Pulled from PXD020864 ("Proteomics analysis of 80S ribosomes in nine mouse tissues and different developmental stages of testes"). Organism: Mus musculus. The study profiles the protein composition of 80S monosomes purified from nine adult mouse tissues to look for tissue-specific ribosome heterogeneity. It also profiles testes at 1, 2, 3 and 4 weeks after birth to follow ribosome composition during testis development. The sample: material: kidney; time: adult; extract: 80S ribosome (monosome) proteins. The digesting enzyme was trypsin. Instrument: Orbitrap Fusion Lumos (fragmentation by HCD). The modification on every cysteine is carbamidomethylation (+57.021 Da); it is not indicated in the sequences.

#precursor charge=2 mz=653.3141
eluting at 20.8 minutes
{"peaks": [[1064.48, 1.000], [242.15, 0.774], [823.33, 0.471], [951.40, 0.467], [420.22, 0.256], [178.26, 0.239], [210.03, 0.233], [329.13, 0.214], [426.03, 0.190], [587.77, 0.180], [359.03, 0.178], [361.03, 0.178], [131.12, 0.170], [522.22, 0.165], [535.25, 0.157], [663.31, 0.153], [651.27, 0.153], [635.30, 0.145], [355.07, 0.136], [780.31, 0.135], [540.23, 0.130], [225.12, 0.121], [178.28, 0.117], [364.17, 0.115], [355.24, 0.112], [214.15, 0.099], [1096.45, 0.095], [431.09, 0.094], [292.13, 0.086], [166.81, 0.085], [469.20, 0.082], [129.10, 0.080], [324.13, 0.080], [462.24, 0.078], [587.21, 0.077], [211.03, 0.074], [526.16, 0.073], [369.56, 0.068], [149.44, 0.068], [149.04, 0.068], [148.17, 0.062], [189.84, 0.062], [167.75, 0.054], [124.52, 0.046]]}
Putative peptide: IQLQCQDGSTR
Reliability: high
Next best: none
Modifications: only the fixed ones | Error: -0.5 ppm | Matched intensity: 50% | Backbone bonds with an ion: 6 of 10 | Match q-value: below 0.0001 | From protein: Sclerostin domain-containing protein 1 (Sostdc1, Q9CQN4) | Residues: 143-153 | Observed mass: 1304.614 Da
Identified fragments:
y4: 420.22
y5: 535.25
y6: 663.31
y7: 823.33
y8: 951.40
y9: 1064.48
b2: 242.15
b3: 355.24
y10-H2O^2: 587.77
b2-NH3: 225.12
a2: 214.15